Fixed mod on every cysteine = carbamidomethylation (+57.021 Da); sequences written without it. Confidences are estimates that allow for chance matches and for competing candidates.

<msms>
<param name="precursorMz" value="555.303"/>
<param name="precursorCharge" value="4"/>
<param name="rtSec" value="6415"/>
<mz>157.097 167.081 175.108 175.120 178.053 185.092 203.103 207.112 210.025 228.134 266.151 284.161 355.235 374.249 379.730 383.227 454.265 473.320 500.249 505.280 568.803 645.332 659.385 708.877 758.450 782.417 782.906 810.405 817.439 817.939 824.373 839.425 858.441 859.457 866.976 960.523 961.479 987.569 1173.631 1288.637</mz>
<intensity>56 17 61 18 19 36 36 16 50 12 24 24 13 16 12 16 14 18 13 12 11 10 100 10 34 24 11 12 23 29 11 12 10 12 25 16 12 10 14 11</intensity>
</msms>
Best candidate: TTPSVVAFKNGETQVGEVAKR
Confidence in the match: firm
Mods: none; Calculated monoisotopic mass: 2217.1753 Da; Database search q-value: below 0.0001; From protein: Chaperone protein DnaK (dnaK, P45554); Measured neutral mass: 2217.183 Da
Ion assignments: 175.120 (y1), 374.249 (y3), 473.320 (y4), 659.385 (y6), 758.450 (y7), 379.730 (y7^2), 987.569 (y9), 1173.631 (y11), 817.439 (y15^2), 866.976 (y16^2), 203.103 (b2), 858.441 (y16-NH3^2), 185.092 (b2-H2O), 175.108 (a2), 157.097 (int. VG), 228.134 (int. QV), 266.151 (int. PSV-H2O), 284.161 (int. PSV), 383.227 (int. PSVV), 454.265 (int. PSVVA), 817.939 (y15^2 13C)

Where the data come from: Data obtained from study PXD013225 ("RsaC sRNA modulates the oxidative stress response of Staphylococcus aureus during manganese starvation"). Species of origin: Staphylococcus aureus. Conditions of this sample: material: cytoplasmic proteins; method: label-free nanoLC-MS/MS. The proteins were cleaved with trypsin.